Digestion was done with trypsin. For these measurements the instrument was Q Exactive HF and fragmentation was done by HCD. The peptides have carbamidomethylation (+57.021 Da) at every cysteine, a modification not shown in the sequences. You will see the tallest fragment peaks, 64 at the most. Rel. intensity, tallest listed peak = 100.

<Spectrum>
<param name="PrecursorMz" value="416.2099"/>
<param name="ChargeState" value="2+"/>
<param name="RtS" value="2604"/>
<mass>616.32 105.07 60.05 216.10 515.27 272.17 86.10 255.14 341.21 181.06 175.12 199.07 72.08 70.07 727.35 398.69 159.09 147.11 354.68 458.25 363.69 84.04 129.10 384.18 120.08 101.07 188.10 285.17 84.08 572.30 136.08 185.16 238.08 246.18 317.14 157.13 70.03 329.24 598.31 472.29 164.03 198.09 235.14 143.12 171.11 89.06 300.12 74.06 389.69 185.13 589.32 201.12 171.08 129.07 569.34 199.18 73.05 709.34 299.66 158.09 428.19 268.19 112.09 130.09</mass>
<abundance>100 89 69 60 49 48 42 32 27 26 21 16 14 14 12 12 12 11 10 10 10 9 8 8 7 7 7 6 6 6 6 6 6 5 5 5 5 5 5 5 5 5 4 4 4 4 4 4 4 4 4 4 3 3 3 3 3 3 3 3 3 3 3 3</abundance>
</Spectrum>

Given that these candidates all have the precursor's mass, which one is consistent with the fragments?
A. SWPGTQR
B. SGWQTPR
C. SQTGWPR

Candidate C. The counts of b and y ions that match are 2 for A, 2 for B and 7 for C.

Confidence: confident, 99%
Peaks accounted for: a1 60.05; immonium P 70.07; immonium T 74.06; immonium Q-NH3 84.04; immonium Q 101.07; immonium R-NH3 112.09; y1-NH3 158.09; immonium W 159.09; y1 175.12; a2 188.10; b2-H2O 198.09; b2-NH3 199.07; b2 216.10; y2-NH3 255.14; y2 272.17; y5-H2O 2+ 299.66; b3-NH3 300.12; b3 317.14; y6-H2O 2+ 363.69; y3 458.25; y4 515.27; y5-H2O 598.31; y5 616.32; y6-NH3 727.35